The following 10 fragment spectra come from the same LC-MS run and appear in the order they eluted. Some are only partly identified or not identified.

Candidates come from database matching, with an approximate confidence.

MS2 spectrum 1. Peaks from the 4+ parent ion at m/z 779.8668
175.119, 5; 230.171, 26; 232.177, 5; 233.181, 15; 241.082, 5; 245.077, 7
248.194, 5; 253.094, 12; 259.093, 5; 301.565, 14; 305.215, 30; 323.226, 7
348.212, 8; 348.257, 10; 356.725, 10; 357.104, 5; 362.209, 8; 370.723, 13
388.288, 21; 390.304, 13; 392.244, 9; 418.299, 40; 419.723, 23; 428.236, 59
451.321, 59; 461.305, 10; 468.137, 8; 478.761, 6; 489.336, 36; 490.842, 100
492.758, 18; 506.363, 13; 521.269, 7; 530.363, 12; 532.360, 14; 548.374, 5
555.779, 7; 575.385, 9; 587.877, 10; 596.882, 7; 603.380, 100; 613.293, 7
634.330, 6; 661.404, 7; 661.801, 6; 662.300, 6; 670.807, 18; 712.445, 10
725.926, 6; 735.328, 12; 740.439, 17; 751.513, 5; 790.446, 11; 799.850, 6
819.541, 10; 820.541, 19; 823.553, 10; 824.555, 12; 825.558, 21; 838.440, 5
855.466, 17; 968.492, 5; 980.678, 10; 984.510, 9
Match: [+304.2071]-LANHDEGS[+79.9663]DDEEEET[+79.9663]PK[+304.2071]K[+304.2071] isolated at M+1
Confidence in the match: 0.99
Other candidates: none close
Peaks accounted for: 603.380 (b3), 490.842 (y3^2), 451.321 (y1), 428.236 (b5^2), 418.299 (b1), 489.336 (b2), 305.215 (intact tag), 419.723 (b5-17^2), 670.807 (b10-98^2), 492.758 (b6^2), 855.466 (b5), 740.439 (b4), 532.360 (y4-98^2), 390.304 (a1), 370.723 (b4^2), 530.363 (internal PK[+304.2071]), 735.328 (b11-98^2), 253.094 (internal HD), 790.446 (y8-98^2), 980.678 (y3), 712.445 (a4), 984.510 (b6), 575.385 (a3), 362.209 (b4-17^2), 613.293 (b9-98^2), 521.269 (b7^2), 245.077 (internal DE), 555.779 (b8-98^2), 661.404 (y6-98^2), 596.882 (y5-98^2), 799.850 (b12-98^2), 725.926 (y7-98^2), 259.093 (internal EE), 241.082 (internal EE-18), 838.440 (b5-17)

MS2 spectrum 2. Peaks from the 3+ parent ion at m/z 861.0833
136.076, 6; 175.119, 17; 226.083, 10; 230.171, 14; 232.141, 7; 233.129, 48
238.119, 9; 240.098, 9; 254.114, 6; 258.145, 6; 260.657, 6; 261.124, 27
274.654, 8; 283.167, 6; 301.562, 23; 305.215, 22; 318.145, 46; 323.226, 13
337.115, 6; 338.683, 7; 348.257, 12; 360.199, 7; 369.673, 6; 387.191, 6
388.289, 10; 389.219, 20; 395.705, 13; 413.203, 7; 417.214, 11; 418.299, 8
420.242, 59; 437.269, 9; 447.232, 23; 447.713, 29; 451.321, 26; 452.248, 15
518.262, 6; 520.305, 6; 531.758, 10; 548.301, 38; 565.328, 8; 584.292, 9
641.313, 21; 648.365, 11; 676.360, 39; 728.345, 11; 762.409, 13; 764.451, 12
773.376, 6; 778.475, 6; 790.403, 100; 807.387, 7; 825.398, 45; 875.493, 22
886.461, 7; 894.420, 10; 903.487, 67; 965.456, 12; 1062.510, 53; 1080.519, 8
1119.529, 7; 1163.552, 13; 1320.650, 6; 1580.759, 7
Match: [+304.2071]-DQQNLPYGVTPAS[+79.9663]PSGHSQGR isolated at M+1
Confidence in the match: 0.99
Other candidates: none close
Peaks accounted for: 790.403 (b4), 903.487 (b5), 420.242 (b1), 1062.510 (y11-98), 233.129 (internal PY-28), 318.145 (internal PYG), 825.398 (y8), 676.360 (b3), 548.301 (b2), 447.713 (y9-98^2), 261.124 (internal PY), 447.232 (y4), 875.493 (a5), 305.215 (intact tag), 641.313 (y6), 175.119 (y1), 762.409 (a4), 1163.552 (y12-98), 965.456 (y10-98), 728.345 (y7), 648.365 (a3), 417.214 (internal PYGV), 894.420 (y9-98), 531.758 (y11-98^2), 584.292 (y5), 807.387 (y8-18), 413.203 (y8^2), 360.199 (y3), 232.141 (y2), 886.461 (b5-17), 136.076 (immonium Y), 773.376 (b4-17), 258.145 (internal GVT), 520.305 (a2), 518.262 (internal PYGVT)

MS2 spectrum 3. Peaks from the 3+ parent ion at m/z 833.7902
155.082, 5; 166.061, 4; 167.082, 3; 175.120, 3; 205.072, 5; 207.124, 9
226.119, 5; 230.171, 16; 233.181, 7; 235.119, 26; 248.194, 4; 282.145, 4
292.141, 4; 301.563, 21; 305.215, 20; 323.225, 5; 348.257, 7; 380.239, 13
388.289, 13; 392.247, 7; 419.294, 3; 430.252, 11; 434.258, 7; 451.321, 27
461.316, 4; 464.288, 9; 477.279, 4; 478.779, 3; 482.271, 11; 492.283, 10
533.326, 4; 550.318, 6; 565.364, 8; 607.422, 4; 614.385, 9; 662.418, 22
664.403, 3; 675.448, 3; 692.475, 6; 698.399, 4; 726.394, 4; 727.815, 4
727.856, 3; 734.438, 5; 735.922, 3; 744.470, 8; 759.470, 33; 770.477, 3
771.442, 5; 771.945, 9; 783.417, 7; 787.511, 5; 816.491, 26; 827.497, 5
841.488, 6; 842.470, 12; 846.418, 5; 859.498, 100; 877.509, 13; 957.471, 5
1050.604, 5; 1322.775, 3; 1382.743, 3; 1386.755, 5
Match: [+304.2071]-RTLS[+79.9663]DPPSPLPHGPPNK[+304.2071] isolated at M+1
Confidence in the match: 0.95
Other candidates: [+304.2071]-RT[+79.9663]LSDPPSPLPHGPPNK[+304.2071] isolated at M+1, probability 0.05
Peaks accounted for (best match): 859.498 (b5-98), 759.470 (y4), 451.321 (y1), 816.491 (y5), 235.119 (internal PH), 662.418 (y3), 305.215 (intact tag), 380.239 (y4^2), 430.252 (b5-98^2), 492.283 (internal PPSPL), 207.124 (internal PH-28), 771.945 (y12^2 13C), 565.364 (y2), 744.470 (b4-98), 1050.604 (y7), 771.442 (y12^2), 155.082 (internal GP), 957.471 (b5), 461.316 (b1), 282.145 (internal PPS), 477.279 (y6^2), 292.141 (internal PHG), 675.448 (b3), 478.779 (b6-98^2)

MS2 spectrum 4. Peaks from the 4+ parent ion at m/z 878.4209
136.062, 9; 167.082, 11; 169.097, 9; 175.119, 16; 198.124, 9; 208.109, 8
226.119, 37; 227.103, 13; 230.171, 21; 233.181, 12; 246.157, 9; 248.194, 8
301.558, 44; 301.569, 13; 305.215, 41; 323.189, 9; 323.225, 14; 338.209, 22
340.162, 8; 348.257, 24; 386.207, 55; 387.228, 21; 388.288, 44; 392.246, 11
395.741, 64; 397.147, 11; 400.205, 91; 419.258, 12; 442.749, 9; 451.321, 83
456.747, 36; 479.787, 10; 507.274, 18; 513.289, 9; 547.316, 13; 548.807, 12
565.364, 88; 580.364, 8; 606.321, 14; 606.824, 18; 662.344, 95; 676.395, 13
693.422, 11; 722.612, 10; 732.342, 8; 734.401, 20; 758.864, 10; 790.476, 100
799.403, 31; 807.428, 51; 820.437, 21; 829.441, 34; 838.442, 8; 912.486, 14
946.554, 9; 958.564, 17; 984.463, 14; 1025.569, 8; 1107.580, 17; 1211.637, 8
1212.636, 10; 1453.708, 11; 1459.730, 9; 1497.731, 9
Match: [+304.2071]-NGADHLLADAYSGHDGS[+79.9663]PEMQPAPQNK[+304.2071] isolated at M+2
Confidence in the match: 0.65
Other candidates: [+304.2071]-NGADHLLADAYS[+79.9663]GHDGSPEMQPAPQNK[+304.2071] isolated at M+2, probability 0.30
Peaks accounted for (best match): 790.476 (y4), 662.344 (b4), 400.205 (b5^2), 565.364 (y2), 451.321 (y1), 395.741 (y4^2), 305.215 (intact tag), 226.119 (internal QP), 456.747 (b6^2), 799.403 (b5), 387.228 (y4-17^2), 606.824 (b9^2 13C), 958.564 (y6), 984.463 (b17-98^2), 606.321 (b9^2), 912.486 (b6), 547.316 (b3), 676.395 (y3-17), 227.103 (internal PE), 548.807 (b8^2), 419.258 (b1), 693.422 (y3), 397.147 (internal SGHD), 479.787 (y6^2), 1212.636 (b9 13C), 513.289 (b7^2), 169.097 (internal PA), 198.124 (internal QP-28), 340.162 (internal PQN), 1025.569 (b7), 1211.637 (b9)

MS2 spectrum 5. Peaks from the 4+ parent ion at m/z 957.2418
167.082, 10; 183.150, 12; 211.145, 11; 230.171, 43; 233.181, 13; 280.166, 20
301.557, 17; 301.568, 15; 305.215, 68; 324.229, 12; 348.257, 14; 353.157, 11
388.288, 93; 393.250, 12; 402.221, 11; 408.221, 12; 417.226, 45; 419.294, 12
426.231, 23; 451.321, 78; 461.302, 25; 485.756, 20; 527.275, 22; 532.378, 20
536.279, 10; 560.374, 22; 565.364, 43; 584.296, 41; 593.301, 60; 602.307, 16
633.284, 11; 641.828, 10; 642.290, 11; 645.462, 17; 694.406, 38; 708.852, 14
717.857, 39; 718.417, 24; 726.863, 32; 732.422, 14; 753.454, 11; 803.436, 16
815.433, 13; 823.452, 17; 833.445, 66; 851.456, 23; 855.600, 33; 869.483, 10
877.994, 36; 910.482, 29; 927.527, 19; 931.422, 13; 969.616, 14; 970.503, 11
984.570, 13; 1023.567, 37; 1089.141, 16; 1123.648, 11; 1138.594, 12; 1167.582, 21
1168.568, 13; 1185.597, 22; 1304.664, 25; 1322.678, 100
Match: [+304.2071]-RTS[+79.9663]SDHTNPTS[+79.9663]PLLVK[+304.2071]PSDLSEENK[+304.2071] isolated at M+1
Confidence in the match: 0.40
Other candidates: [+304.2071]-RTSS[+79.9663]DHTNPTS[+79.9663]PLLVK[+304.2071]PSDLSEENK[+304.2071] isolated at M+1, probability 0.25; [+304.2071]-RT[+79.9663]SSDHTNPTS[+79.9663]PLLVK[+304.2071]PSDLSEENK[+304.2071] isolated at M+1, probability 0.25
Peaks accounted for (best match): 1322.678 (y9), 451.321 (y1), 305.215 (intact tag), 833.445 (b5-98), 593.301 (b8-98^2), 417.226 (b5-98^2), 565.364 (y2), 694.406 (y3), 1023.567 (y6), 877.994 (y10^2), 855.600 (internal PLLVK[+304.2071]), 910.482 (y5), 1304.664 (y9-18), 718.417 (b4-98), 1185.597 (b8-98), 532.378 (internal VK[+304.2071]), 485.756 (b6-98^2), 927.527 (y11^2), 823.452 (y4), 645.462 (internal LVK[+304.2071]), 1089.141 (y14^2), 732.422 (internal K[+304.2071]PSD), 931.422 (b5), 183.150 (internal PL-28), 1138.594 (y7), 324.229 (internal PLL), 353.157 (internal HTN), 970.503 (b6-98), 1123.648 (y15-98^2), 642.290 (b8^2), 211.145 (internal PL), 633.284 (b8-18^2), 869.483 (y10-17^2), 536.279 (b7-98^2), 641.828 (b9-98^2)

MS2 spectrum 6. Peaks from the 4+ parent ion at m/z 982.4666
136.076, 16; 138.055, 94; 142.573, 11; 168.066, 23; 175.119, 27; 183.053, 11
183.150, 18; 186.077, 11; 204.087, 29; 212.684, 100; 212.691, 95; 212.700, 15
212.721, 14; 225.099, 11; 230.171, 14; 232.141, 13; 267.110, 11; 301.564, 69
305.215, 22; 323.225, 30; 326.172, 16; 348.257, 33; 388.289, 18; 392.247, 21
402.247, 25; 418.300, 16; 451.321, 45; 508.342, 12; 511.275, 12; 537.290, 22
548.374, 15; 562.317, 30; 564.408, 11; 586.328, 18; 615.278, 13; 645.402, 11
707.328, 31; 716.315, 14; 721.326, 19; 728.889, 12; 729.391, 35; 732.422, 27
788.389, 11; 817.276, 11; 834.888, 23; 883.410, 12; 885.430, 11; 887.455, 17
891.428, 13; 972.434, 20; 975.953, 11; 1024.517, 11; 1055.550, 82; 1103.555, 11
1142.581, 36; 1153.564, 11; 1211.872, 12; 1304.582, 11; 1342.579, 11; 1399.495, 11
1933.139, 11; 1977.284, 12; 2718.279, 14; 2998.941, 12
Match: [+304.2071]-SGHSDS[+79.9663]N[+0.9840]GFAGHINLPDLVQQSHSPAGTPTEGLGR isolated at M+1
Confidence in the match: 0.90
Other candidates: none close
Peaks accounted for: 1055.550 (y11), 1142.581 (y12), 729.391 (y7), 175.119 (y1), 402.247 (y4), 834.888 (b14-98^2), 305.215 (intact tag), 392.247 (b1), 972.434 (b7-98), 721.326 (b12-98^2), 586.328 (b3), 887.455 (y9), 326.172 (internal LPD), 891.428 (b15-98^2), 232.141 (y2), 1103.555 (b19-98^2), 1304.582 (b11-98), 788.389 (b5)

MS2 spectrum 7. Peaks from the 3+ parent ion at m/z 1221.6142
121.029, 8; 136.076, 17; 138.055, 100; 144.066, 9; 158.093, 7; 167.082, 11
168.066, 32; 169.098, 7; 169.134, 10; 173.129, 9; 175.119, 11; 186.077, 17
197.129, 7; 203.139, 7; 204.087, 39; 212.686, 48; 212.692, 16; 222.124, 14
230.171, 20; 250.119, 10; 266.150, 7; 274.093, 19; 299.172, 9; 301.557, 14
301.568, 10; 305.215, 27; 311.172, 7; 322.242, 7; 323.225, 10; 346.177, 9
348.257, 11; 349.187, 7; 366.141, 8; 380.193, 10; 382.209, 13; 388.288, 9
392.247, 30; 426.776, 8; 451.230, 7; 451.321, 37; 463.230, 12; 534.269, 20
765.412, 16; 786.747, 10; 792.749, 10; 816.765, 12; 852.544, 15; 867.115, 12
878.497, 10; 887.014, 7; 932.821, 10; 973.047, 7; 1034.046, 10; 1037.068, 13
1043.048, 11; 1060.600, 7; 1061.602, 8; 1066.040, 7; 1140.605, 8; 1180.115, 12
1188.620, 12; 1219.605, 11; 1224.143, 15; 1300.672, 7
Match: [+304.2071]-K[+304.2071]DK[+304.2071]EETEGNESSEATS[+79.9663]PVNAIYSLA isolated at M+1
Confidence in the match: 0.50
Other candidates: [+304.2071]-K[+304.2071]DK[+304.2071]EETEGNESSEAT[+79.9663]SPVNAIYSLA isolated at M+1, probability 0.05; [+304.2071]-K[+304.2071]DK[+304.2071]EETEGNESSEAT[+79.9663]SPVN[+0.9840]AIYSLA, probability 0.05; [+304.2071]-K[+304.2071]DK[+304.2071]EETEGNESSEATSPVNAIYS[+79.9663]LA isolated at M+1, probability 0.05; other, probability 0.35
Peaks accounted for (best match): 305.215 (intact tag), 136.076 (immonium Y), 852.544 (b2), 1224.143 (b14^2), 1037.068 (b10^2), 1188.620 (b13^2), 1180.115 (b13-17^2), 878.497 (b7-17^2), 426.776 (b2^2), 887.014 (b7^2), 203.139 (y2)

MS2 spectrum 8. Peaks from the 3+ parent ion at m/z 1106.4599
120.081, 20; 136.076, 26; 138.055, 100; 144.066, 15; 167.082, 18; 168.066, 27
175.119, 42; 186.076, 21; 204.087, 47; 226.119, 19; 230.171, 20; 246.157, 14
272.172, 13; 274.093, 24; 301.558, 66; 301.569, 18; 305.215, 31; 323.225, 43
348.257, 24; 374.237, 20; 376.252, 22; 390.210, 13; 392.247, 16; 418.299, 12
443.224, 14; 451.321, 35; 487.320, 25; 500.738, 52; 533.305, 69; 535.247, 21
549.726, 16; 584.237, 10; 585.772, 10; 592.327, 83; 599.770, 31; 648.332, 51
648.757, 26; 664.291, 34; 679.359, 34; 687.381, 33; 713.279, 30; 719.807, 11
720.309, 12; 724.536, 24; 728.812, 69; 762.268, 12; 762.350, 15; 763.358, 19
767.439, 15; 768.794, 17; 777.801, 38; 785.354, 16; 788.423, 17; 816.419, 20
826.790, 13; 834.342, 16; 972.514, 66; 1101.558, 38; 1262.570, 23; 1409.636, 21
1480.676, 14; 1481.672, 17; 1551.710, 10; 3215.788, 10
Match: [+304.2071]-ATDSHS[+79.9663]DS[+79.9663]EEELAAFC[+58.0055]PQLDDSTVAR isolated at M+1
Confidence in the match: 0.90
Other candidates: none close
Peaks accounted for: 592.327 (b3), 533.305 (y5), 500.738 (b7-98^2), 648.332 (y6), 175.119 (y1), 777.801 (b11-98^2), 1101.558 (y10), 679.359 (b4), 305.215 (intact tag), 713.279 (b10-98^2), 648.757 (b9-98^2), 348.257 (a1), 1262.570 (y11), 376.252 (b1), 1409.636 (y12), 120.081 (immonium F), 816.419 (b5), 763.358 (y7), 226.119 (internal PQ), 1481.672 (y13 13C), 788.423 (a5), 549.726 (b7^2), 834.342 (b12-98^2), 1480.676 (y13), 443.224 (b6-98^2), 246.157 (y2), 826.790 (b11^2), 762.268 (b10^2), 1551.710 (y14), 584.237 (b8-98^2)

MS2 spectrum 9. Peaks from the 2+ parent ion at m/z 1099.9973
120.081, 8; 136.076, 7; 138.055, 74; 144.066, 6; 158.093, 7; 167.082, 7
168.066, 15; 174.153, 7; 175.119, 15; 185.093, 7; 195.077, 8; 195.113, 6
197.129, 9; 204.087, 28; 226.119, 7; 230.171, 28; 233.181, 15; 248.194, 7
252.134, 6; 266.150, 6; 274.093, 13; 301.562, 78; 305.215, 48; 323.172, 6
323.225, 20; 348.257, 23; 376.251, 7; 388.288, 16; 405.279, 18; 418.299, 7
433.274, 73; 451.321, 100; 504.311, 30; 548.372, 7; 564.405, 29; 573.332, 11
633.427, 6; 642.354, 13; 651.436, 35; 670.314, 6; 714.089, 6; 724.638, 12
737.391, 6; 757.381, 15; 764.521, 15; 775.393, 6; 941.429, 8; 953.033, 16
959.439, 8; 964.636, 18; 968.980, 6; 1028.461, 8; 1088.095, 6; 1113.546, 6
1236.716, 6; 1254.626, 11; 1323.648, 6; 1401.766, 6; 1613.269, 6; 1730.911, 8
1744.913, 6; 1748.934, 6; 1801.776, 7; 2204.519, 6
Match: [+304.2071]-QAS[+79.9663]S[+79.9663]DS[+79.9663]DSILSLK[+304.2071]
Confidence in the match: 0.80
Other candidates: [+304.2071]-QAS[+79.9663]SDS[+79.9663]DS[+79.9663]ILSLK[+304.2071], probability 0.05
Peaks accounted for (best match): 451.321 (y1), 433.274 (b1), 305.215 (intact tag), 651.436 (y3), 504.311 (b2), 564.405 (y2), 405.279 (a1), 964.636 (y6), 764.521 (y4), 573.332 (b3-98), 633.427 (y3-18)

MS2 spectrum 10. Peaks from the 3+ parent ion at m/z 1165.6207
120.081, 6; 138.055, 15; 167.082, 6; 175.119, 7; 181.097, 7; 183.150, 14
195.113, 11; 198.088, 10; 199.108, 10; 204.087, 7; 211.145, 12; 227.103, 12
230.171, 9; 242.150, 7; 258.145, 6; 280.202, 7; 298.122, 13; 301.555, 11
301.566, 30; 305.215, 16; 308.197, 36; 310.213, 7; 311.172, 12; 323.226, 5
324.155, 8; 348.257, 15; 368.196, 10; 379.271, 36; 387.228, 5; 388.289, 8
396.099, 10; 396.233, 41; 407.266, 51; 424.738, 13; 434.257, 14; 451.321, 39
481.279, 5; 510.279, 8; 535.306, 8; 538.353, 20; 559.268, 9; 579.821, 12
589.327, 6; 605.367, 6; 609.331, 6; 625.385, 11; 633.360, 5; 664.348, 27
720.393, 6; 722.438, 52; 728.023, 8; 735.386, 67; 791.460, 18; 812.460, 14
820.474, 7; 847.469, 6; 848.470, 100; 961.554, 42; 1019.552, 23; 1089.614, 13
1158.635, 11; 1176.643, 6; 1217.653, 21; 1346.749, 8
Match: [+304.2071]-ETEALLQSIGISPEPPLVPTPMS[+79.9663]PSSK[+304.2071] isolated at M+1
Confidence in the match: 0.99
Other candidates: none close
Peaks accounted for: 848.470 (b5), 735.386 (b4), 722.438 (y4), 407.266 (internal PPLV), 961.554 (b6), 396.233 (y5-98^2), 451.321 (y1), 308.197 (internal PPL), 664.348 (b3), 1019.552 (y7-98), 1217.653 (y9-98), 538.353 (y2), 791.460 (y5-98), 305.215 (intact tag), 183.150 (internal PL-28), 812.460 (y13-98^2), 434.257 (b1), 1089.614 (b7), 227.103 (internal PE), 211.145 (internal PL), 625.385 (y3), 1158.635 (b8-18), 195.113 (internal PP), 199.108 (internal PT), 396.099 (internal PMS[+79.9663]), 559.268 (y7^2), 324.155 (internal PEP), 1346.749 (b10), 535.306 (b2), 510.279 (y7-98^2), 181.097 (internal PT-18), 242.150 (internal LQ), 820.474 (a5), 310.213 (internal PLV), 605.367 (internal PPLVPT), 1176.643 (b8), 609.331 (y9-98^2), 258.145 (internal SIG), 633.360 (internal PEPPLV)

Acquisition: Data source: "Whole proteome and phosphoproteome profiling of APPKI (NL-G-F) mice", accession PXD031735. Organism: Mus musculus. Brain proteome and phosphoproteome of APP knock-in (NL-G-F) mice were profiled with TMT labelling and compared with wild type controls to understand molecular changes in amyloid pathology. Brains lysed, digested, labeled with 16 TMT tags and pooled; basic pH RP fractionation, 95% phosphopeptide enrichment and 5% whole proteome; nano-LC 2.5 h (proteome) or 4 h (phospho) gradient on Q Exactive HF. Sample details: material: brain. Proteins were digested with trypsin. How were the spectra acquired? On Q Exactive HF, using HCD.